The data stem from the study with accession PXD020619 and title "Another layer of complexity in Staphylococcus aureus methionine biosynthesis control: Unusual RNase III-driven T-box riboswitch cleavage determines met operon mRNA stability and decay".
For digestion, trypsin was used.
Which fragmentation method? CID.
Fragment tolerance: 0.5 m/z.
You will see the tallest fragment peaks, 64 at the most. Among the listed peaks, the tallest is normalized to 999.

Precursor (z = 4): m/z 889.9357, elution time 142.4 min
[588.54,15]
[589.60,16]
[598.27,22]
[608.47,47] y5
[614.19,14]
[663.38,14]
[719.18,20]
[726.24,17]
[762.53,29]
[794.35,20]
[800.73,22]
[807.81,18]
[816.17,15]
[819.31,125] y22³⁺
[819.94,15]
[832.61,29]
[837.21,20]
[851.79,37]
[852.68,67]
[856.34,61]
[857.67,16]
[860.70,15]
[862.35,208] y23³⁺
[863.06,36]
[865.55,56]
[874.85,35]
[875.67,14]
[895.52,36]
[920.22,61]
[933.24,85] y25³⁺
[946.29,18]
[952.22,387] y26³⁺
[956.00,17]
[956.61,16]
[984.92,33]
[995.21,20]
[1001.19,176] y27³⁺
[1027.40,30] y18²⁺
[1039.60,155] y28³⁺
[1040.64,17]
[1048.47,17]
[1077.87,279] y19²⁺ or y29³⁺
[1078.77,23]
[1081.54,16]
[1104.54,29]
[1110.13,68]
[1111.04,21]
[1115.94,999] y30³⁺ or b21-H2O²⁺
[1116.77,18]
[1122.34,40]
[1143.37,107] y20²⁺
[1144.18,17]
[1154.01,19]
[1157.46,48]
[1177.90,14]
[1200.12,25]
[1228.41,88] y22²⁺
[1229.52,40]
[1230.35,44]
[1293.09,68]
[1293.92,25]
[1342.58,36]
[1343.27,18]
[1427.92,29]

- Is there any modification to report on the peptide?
  No, nothing to report.

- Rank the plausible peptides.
    VLNDDFGLVEGLMTTIHAYTGDQNTQDAPHRK - 0.99

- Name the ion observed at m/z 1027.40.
  The ion at m/z 1027.40 is y18²⁺, corresponding to the last 18 residues (TIHAYTGDQNTQDAPHRK), charge 2+.